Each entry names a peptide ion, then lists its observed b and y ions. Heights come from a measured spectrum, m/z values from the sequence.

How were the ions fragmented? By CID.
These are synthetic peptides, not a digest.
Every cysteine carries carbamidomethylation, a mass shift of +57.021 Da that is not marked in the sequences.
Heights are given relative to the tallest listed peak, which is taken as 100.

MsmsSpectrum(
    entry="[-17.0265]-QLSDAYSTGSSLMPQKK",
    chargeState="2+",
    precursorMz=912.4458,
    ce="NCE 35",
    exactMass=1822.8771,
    msms=[
    (275.2078,4,"y2"),
    (312.1554,3,"b3"),
    (403.2664,2,"y3"),
    (427.1823,45,"b4"),
    (459.7575,1,"y8 2+"),
    (488.2682,2,"y9 2+"),
    (498.2195,67,"b5"),
    (500.3191,100,"y4"),
    (538.7921,3,"y10 2+"),
    (582.3081,8,"y11 2+"),
    (631.3596,24,"y5"),
    (661.2828,38,"b6"),
    (663.8397,25,"y12 2+"),
    (699.3583,73,"y13 2+"),
    (744.4437,12,"y6"),
    (748.3148,14,"b7"),
    (756.8718,12,"y14 2+"),
    (800.3878,11,"y15 2+"),
    (831.4757,32,"y7"),
    (839.3931,4,"b16 2+"),
    (849.3625,4,"b8"),
    (856.9298,2,"y16 2+"),
    (918.5077,6,"y8"),
    (975.5292,55,"y9"),
    (993.4160,13,"b10"),
    (1076.5769,41,"y10"),
    (1080.4480,1,"b11"),
    (1163.6089,95,"y11"),
    (1193.5321,3,"b12"),
    (1324.5725,4,"b13"),
    (1326.6722,22,"y12"),
    (1397.7094,2,"y13"),
    (1677.7788,1,"b16")
]
)

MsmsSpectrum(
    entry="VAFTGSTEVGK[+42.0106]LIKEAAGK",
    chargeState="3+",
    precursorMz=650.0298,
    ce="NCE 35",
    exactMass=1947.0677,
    msms=[
    (318.1812,2,"b3"),
    (419.2289,3,"b4"),
    (578.3585,1,"y11 2+"),
    (642.8797,1,"y12 2+"),
    (693.4036,2,"y13 2+"),
    (736.9196,3,"y14 2+"),
    (737.4192,2,"b14 2+"),
    (765.4303,33,"y15 2+"),
    (815.9542,30,"y16 2+"),
    (889.4883,100,"y17 2+"),
    (925.0069,14,"y18 2+")
]
)

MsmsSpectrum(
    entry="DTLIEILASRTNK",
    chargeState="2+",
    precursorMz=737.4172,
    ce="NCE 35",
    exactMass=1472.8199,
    msms=[
    (217.0819,2,"b2"),
    (261.1557,5,"y2"),
    (330.1660,19,"b3"),
    (338.6905,1,"y6 2+"),
    (362.2034,7,"y3"),
    (395.2325,3,"y7 2+"),
    (443.2500,16,"b4"),
    (451.7745,4,"y8 2+"),
    (516.2958,11,"y9 2+"),
    (518.3045,20,"y4"),
    (556.8192,5,"b10 2+"),
    (572.2926,51,"b5"),
    (572.8379,23,"y10 2+"),
    (605.3365,59,"y5"),
    (607.3430,8,"b11 2+"),
    (629.3799,24,"y11 2+"),
    (664.3644,37,"b12 2+"),
    (676.3737,100,"y6"),
    (679.9037,46,"y12 2+"),
    (685.3767,41,"b6"),
    (789.4577,88,"y7"),
    (798.4608,16,"b7"),
    (869.4979,10,"b8"),
    (902.5418,65,"y8"),
    (956.5299,4,"b9"),
    (1031.5844,90,"y9"),
    (1112.6310,22,"b10"),
    (1144.6685,16,"y10"),
    (1213.6787,15,"b11"),
    (1257.7526,5,"y11"),
    (1327.7216,17,"b12")
]
)

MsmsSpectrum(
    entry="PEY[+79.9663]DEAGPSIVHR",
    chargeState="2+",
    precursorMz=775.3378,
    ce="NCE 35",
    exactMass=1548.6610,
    msms=[
    (227.1026,1,"b2"),
    (312.1779,11,"y2"),
    (354.7112,2,"y6 2+"),
    (411.2463,20,"y3"),
    (470.1323,17,"b3"),
    (524.3303,7,"y4"),
    (540.7753,1,"y10 2+"),
    (585.1592,31,"b4"),
    (611.3624,6,"y5"),
    (662.2901,20,"y11 2+"),
    (688.2819,3,"b12 2+"),
    (708.4152,22,"y6"),
    (714.2018,18,"b5"),
    (726.8114,100,"y12 2+"),
    (765.4366,36,"y7"),
    (785.2390,3,"b6"),
    (836.4737,17,"y8"),
    (842.2604,4,"b7"),
    (939.3132,2,"b8"),
    (965.5163,13,"y9"),
    (1026.3452,3,"b9"),
    (1080.5432,4,"y10"),
    (1139.4293,4,"b10"),
    (1238.4977,2,"b11"),
    (1323.5729,2,"y11"),
    (1375.5566,2,"b12")
]
)

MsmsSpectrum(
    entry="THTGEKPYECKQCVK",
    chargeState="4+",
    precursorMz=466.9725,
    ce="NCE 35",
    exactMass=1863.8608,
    msms=[
    (147.1128,2,"y1"),
    (221.4600,2,"y5 3+"),
    (239.1139,20,"b2"),
    (267.6389,2,"y4 2+"),
    (340.1616,3,"b3"),
    (404.5231,45,"y9 3+"),
    (406.2119,4,"y3"),
    (411.7017,42,"y6 2+"),
    (444.5398,6,"b11 3+"),
    (447.2214,13,"y10 3+"),
    (490.2356,2,"y11 3+"),
    (509.2428,20,"y12 3+"),
    (522.2433,12,"b9 2+"),
    (526.2256,9,"b5"),
    (534.2704,9,"y4"),
    (540.5695,2,"b13 3+"),
    (542.9254,100,"y13 3+"),
    (557.7546,9,"y8 2+"),
    (573.5923,9,"b14 3+"),
    (588.6116,10,"y14 3+"),
    (602.2586,4,"b10 2+"),
    (606.2810,65,"y9 2+"),
    (654.3206,5,"b6"),
    (662.3654,2,"y5"),
    (666.3061,3,"b11 2+"),
    (670.3285,2,"y10 2+"),
    (734.8498,1,"y11 2+"),
    (763.3605,2,"y12 2+"),
    (822.3961,1,"y6")
]
)

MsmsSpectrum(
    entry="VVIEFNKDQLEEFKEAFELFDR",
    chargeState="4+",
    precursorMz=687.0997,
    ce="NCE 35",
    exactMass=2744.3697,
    msms=[
    (199.1441,1,"b2"),
    (275.6528,2,"y4 2+"),
    (290.1459,2,"y2"),
    (312.2282,2,"b3"),
    (413.7083,2,"y6 2+"),
    (437.2143,19,"y3"),
    (441.2708,2,"b4"),
    (537.2849,3,"b9 2+"),
    (550.2984,13,"y4"),
    (558.2787,2,"y13 3+"),
    (588.3392,1,"b5"),
    (593.8270,4,"b10 2+"),
    (616.9841,1,"b15 3+"),
    (651.3299,7,"y10 2+"),
    (658.3483,5,"b11 2+"),
    (679.3409,5,"y5"),
    (715.8512,8,"y11 2+"),
    (720.0199,5,"y17 3+"),
    (722.8696,1,"b12 2+"),
    (732.7001,11,"b18 3+"),
    (769.0427,28,"y18 3+"),
    (770.3948,11,"b19 3+"),
    (780.3724,17,"y12 2+"),
    (796.4037,1,"b13 2+"),
    (812.0569,8,"y19 3+"),
    (819.4177,1,"b20 3+"),
    (826.4094,2,"y6"),
    (836.9145,6,"y13 2+"),
    (849.7516,100,"y20 3+"),
    (882.7744,3,"y21 3+"),
    (924.9725,3,"b15 2+"),
    (945.5040,2,"b8"),
    (960.4911,13,"b16 2+"),
    (1034.0253,6,"b17 2+"),
    (1073.5626,2,"b9"),
    (1098.5466,17,"b18 2+"),
    (1186.6466,2,"b10")
]
)

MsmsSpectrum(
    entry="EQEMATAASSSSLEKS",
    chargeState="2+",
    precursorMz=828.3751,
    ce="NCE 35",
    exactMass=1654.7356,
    msms=[
    (234.1448,2,"y2"),
    (258.1085,3,"b2"),
    (363.1874,10,"y3"),
    (387.1510,19,"b3"),
    (476.2715,8,"y4"),
    (518.1915,3,"b4"),
    (563.3035,28,"y5"),
    (569.7830,2,"y12 2+"),
    (589.2286,14,"b5"),
    (635.3032,3,"y13 2+"),
    (650.3356,30,"y6"),
    (690.2763,13,"b6"),
    (699.8245,4,"y14 2+"),
    (737.3676,39,"y7"),
    (761.3134,24,"b7"),
    (763.8538,3,"y15 2+"),
    (775.8538,9,"b15 2+"),
    (832.3505,2,"b8"),
    (895.4367,100,"y9"),
    (919.3826,12,"b9"),
    (966.4738,74,"y10"),
    (1006.4146,4,"b10"),
    (1067.5215,93,"y11"),
    (1093.4467,4,"b11"),
    (1138.5586,52,"y12"),
    (1180.4786,3,"b12"),
    (1269.5991,17,"y13"),
    (1293.5627,5,"b13"),
    (1398.6417,15,"y14"),
    (1422.6053,21,"b14")
]
)

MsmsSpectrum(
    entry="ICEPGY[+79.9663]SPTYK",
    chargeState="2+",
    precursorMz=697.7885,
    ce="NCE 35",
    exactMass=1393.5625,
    msms=[
    (274.1220,12,"b2"),
    (403.1646,28,"b3"),
    (448.1835,2,"y7 2+"),
    (496.7099,4,"y8 2+"),
    (508.2766,2,"y4"),
    (561.2312,3,"y9 2+"),
    (595.3086,8,"y5"),
    (641.2465,8,"y10 2+"),
    (800.2685,5,"b6"),
    (838.3383,1,"y6"),
    (887.3005,1,"b7"),
    (895.3597,4,"y7"),
    (992.4125,100,"y8"),
    (1121.4551,21,"y9"),
    (1248.4642,1,"b10")
]
)